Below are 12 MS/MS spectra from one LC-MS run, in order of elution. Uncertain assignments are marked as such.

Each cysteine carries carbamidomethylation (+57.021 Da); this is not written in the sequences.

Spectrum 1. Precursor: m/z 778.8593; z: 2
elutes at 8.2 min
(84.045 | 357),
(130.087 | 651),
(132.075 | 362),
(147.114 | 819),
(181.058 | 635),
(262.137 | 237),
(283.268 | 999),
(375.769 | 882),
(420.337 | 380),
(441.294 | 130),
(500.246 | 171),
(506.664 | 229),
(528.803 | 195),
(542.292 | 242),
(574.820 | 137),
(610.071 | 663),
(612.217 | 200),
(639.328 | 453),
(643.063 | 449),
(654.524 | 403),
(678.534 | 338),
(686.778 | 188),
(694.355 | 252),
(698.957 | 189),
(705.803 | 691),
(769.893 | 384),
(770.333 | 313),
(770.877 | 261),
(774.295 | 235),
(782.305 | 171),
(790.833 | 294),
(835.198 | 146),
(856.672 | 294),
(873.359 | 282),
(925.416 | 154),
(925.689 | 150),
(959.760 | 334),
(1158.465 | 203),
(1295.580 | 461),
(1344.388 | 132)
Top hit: LREHMEENQQDK (highly likely)
Mods: none
Molecular formula: C62H101N21O24S
Calculated mass: 1555.7049 Da
Precursor mass error: -0.6 ppm
Observed mass: 1555.704 Da
Peaks accounted for: 147.11 (y1); 262.14 (y2); 1158.47 (y9); 925.42 (b7); 1295.58 (b10); 705.80 (b11 2+); 130.09 (y1-NH3); 500.25 (y4-H2O); 873.36 (y7-NH3); 770.33 (parent-NH3 2+); 84.05 (E-H2O immonium)

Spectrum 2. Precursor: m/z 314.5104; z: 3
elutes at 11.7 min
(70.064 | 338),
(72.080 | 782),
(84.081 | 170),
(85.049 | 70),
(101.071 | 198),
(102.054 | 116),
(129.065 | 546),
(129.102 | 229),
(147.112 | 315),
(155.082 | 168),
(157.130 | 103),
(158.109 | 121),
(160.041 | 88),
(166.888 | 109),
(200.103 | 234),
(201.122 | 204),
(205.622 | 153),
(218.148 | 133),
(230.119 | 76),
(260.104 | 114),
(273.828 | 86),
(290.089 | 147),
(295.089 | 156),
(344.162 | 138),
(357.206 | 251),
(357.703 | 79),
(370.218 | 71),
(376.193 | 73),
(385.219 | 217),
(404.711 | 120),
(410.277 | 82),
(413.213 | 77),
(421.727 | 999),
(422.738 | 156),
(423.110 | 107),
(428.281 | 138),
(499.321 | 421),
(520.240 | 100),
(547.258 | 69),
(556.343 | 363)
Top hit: VEVRPGER (less likely)
Observed mass: 940.509 Da
Peaks accounted for: 357.21 (y6 2+); 421.73 (y7 2+); 344.16 (y3-NH3); 413.21 (y7-NH3 2+); 201.12 (a2); 385.22 (int(EVR)); 70.06 (P immonium); 72.08 (V immonium); 102.05 (E immonium)

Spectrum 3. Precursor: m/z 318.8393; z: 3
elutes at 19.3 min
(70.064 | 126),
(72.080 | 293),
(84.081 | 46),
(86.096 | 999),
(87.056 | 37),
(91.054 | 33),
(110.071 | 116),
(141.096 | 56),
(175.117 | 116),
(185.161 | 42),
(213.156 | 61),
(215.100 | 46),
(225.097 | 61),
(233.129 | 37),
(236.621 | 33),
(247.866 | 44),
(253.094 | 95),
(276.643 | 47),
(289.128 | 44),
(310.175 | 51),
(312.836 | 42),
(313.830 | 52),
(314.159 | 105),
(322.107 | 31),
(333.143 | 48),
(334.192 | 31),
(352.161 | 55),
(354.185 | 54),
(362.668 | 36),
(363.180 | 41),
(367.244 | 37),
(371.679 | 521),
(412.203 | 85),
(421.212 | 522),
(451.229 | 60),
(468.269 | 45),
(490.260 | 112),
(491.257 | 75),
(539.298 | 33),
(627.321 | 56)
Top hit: unassigned
Observed mass: 953.496 Da

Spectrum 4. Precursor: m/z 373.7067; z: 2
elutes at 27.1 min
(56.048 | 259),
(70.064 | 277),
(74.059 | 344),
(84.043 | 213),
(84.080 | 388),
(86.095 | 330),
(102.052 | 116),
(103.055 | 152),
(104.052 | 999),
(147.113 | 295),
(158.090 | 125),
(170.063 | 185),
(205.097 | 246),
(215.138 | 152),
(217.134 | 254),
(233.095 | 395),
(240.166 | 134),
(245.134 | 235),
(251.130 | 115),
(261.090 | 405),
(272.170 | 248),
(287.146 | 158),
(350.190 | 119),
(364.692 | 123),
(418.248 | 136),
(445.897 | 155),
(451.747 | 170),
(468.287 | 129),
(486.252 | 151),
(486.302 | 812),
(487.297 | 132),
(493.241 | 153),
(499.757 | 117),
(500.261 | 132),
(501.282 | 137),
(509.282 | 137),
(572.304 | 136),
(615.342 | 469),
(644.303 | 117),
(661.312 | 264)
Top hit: unassigned
Observed mass: 745.399 Da

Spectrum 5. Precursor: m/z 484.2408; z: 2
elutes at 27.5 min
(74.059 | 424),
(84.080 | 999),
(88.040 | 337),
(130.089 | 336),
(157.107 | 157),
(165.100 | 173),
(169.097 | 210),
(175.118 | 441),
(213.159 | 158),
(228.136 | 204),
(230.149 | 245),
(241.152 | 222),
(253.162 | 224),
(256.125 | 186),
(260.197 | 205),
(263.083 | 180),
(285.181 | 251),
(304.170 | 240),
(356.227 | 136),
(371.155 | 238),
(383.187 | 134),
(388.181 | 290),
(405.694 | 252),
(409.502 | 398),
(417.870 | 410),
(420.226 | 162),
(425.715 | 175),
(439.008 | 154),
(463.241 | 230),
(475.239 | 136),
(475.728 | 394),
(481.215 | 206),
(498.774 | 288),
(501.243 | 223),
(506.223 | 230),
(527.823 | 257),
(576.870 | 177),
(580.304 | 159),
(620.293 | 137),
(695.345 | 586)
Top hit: unassigned
Observed mass: 966.467 Da

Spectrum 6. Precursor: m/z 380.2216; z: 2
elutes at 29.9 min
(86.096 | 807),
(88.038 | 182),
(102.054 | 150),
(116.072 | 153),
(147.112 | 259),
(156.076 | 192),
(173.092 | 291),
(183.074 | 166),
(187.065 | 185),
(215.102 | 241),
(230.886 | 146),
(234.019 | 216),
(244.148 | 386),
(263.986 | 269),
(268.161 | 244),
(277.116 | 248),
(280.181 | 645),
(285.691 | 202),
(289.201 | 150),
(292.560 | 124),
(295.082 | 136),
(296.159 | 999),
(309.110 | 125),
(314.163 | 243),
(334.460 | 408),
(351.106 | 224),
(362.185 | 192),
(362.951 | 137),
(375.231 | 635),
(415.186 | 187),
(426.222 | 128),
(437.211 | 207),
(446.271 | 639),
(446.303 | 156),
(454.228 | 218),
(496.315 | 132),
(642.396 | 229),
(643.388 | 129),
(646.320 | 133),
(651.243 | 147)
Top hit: EAIASLR (about even)
Observed mass: 758.429 Da
Peaks accounted for: 375.23 (y3); 446.27 (y4); 280.18 (y5 2+); 183.07 (b2-H2O); 296.16 (b3-H2O); 454.23 (b5-H2O); 102.05 (a1); 173.09 (a2); 86.10 (L/I immonium)

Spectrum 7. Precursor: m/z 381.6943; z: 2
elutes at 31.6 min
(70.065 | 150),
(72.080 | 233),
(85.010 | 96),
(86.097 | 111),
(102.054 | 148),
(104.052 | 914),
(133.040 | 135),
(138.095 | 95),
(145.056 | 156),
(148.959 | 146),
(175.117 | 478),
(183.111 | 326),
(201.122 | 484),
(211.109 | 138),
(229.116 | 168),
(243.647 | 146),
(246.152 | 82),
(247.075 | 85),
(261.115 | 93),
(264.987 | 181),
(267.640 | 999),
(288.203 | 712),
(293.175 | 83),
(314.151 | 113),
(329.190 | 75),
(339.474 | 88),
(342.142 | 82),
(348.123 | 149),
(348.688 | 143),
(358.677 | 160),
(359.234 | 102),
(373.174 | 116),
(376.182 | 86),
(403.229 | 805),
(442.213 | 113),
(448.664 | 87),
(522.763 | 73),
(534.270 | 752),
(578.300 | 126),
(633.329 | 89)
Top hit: none found
Observed mass: 761.374 Da

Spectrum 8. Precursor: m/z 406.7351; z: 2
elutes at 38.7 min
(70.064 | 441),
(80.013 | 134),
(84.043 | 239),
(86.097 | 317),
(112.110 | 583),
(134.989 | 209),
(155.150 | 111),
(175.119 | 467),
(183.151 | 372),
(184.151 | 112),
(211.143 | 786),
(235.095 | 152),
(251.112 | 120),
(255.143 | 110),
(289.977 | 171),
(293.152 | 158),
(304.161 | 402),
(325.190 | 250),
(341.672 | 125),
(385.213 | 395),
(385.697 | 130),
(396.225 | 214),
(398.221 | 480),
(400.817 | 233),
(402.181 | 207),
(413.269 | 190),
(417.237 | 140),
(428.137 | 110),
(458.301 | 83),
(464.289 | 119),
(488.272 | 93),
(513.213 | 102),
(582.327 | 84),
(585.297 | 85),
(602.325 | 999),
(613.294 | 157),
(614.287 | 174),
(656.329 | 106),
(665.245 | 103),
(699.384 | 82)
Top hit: unassigned
Observed mass: 811.456 Da

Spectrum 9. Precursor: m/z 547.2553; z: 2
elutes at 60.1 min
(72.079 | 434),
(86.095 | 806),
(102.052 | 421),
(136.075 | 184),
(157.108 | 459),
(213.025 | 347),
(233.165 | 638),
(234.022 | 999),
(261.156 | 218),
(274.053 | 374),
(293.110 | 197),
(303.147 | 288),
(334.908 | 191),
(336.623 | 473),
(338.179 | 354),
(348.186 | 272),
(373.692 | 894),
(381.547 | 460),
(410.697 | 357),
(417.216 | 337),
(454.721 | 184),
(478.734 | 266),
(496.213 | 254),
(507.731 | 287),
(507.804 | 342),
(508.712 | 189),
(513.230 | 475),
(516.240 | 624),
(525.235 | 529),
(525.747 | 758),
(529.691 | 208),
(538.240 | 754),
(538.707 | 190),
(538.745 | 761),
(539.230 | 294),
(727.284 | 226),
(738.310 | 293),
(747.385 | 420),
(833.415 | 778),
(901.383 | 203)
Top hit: no confident match
Observed mass: 1092.496 Da

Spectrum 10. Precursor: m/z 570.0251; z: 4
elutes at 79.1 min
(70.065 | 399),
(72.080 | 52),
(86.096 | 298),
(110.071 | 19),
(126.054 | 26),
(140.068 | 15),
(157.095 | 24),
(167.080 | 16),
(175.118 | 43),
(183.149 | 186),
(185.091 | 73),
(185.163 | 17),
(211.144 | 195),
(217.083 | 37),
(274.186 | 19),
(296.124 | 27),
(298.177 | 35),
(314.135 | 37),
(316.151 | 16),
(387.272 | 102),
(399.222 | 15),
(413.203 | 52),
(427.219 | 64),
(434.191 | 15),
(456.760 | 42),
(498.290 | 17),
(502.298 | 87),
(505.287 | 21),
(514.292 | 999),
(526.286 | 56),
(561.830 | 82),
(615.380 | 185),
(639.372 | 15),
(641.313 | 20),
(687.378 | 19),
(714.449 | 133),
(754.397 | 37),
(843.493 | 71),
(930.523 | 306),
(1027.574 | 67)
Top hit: unidentified
Observed mass: 2276.071 Da
Part of the spectrum fits: LPSEVLDLVR (2+, m/z 570.83): 175.12 (y1); 211.14 (b2); 274.19 (y2); 298.18 (b3); 387.27 (y3); 427.22 (b4); 502.30 (y4); 526.29 (b5); 615.38 (y5); 639.37 (b6); 714.45 (y6); 754.40 (b7); 843.49 (y7); 930.52 (y8); 1027.57 (y9)

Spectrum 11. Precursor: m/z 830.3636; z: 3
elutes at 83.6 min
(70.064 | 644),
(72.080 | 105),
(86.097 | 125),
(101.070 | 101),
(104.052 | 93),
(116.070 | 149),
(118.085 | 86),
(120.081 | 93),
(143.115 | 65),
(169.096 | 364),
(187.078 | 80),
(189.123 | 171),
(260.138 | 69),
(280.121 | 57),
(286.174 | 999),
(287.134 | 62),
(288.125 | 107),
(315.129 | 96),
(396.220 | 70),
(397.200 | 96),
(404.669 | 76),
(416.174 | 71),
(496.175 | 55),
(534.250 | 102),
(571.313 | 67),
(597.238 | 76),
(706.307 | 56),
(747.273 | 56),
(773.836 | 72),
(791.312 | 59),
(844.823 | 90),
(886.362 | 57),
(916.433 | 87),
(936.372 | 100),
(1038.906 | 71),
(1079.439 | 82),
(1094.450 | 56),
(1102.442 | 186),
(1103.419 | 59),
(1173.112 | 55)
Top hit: TWGDLHDIEMMDEGGTTGEQPAV (about even)
Observed mass: 2488.069 Da
Peaks accounted for: 118.09 (y1); 189.12 (y2); 286.17 (y3); 916.43 (y10); 1102.44 (b20 2+); 396.22 (y4-H2O); 936.37 (b17-H2O 2+); 260.14 (a2); 169.10 (int(PA)); 315.13 (int(GEQ)); 416.17 (int(TGEQ)); 70.06 (P immonium); 72.08 (V immonium); 86.10 (L/I immonium); 101.07 (Q immonium); 104.05 (M immonium)

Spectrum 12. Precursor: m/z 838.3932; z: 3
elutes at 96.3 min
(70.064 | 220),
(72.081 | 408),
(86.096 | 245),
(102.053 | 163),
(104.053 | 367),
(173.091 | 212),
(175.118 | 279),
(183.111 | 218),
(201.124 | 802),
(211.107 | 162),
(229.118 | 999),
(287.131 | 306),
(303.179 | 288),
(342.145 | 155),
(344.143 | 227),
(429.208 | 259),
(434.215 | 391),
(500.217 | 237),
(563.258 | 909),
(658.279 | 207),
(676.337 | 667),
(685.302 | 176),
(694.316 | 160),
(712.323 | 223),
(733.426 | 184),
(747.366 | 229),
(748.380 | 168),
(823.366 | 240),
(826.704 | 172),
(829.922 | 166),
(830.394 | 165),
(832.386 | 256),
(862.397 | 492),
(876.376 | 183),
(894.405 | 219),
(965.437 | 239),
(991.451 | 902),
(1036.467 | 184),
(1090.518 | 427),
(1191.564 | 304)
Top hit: EVMGTSAFAAATGQTVEDALEMQR (almost certain)
Mods: none
Molecular formula: C104H169N29O39S2
Calculated mass: 2512.1574 Da
Precursor mass error: +0.2 ppm
Observed mass: 2512.158 Da
Peaks accounted for: 175.12 (y1); 303.18 (y2); 434.22 (y3); 563.26 (y4); 676.34 (y5); 862.40 (y7); 991.45 (y8); 1090.52 (y9); 1191.56 (y10); 229.12 (b2); 823.37 (b8); 894.41 (b9); 965.44 (b10); 1036.47 (b11); 211.11 (b2-H2O); 342.15 (b3-H2O); 500.22 (b5-H2O); 658.28 (b7-H2O); 876.38 (b9-H2O); 102.05 (a1); 201.12 (a2); 832.39 (parent-H2O 3+); 173.09 (int(AT)); 344.14 (int(VED)); 72.08 (V immonium); 86.10 (L/I immonium); 104.05 (M immonium)

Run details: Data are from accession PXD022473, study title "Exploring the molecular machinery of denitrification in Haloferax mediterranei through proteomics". The sample was taken from Haloferax mediterranei ATCC 33500. Recorded for this sample: strain: R-4 (ATCC 33500); material: membrane fraction (detergent micelles); genotype: wild type; treatment: anaerobic with 50 mM nitrate (denitrifying); time: 6 days anaerobic incubation; medium: 20% salt water with 0.5% yeast extract; extract: Triton X-100 solubilised membrane proteins; method: reversed-phase peptide LC, positive ESI QTOF, Auto MS/MS. Cleavage enzyme: trypsin. The experiment used CID for fragmentation.